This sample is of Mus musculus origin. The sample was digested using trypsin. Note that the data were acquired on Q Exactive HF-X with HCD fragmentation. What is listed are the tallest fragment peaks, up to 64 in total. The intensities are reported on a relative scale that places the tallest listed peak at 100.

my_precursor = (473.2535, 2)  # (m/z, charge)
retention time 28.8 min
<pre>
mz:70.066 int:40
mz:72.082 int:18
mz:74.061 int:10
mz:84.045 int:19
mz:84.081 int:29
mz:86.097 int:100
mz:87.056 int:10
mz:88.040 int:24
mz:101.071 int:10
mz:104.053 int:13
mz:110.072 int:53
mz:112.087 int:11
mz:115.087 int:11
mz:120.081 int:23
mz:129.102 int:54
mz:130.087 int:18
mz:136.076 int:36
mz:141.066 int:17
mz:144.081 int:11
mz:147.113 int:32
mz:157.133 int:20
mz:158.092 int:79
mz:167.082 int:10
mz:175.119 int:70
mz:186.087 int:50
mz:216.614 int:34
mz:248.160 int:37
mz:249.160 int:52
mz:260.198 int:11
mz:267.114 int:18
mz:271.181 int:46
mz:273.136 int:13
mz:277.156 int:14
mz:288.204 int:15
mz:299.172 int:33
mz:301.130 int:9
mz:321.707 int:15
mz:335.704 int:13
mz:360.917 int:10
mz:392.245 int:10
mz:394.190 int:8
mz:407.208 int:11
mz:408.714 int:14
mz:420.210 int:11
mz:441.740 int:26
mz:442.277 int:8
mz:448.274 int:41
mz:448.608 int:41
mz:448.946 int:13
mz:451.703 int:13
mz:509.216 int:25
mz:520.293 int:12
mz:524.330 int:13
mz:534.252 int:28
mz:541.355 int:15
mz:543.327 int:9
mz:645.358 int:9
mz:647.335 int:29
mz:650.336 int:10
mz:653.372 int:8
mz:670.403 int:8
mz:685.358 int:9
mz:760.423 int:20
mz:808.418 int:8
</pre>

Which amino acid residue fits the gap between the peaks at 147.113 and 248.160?
Difference 101.047, in line with threonine (T) (residue mass 101.048).

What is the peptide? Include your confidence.
1. NALLNGDTK, firm

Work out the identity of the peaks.
74.061: imm T, 84.081: imm K-NH3, 86.097: imm L/I, 87.056: a1, 88.040: imm D, 129.102: y1-H2O, 130.087: y1-NH3, 147.113: y1, 158.092: a2, 186.087: b2, 248.160: y2, 299.172: b3, 420.210: y4, 534.252: y5, 647.335: y6, 760.423: y7

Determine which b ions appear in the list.
b2 and b3.

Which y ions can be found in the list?
y1, y2, y4, y5, y6 and y7.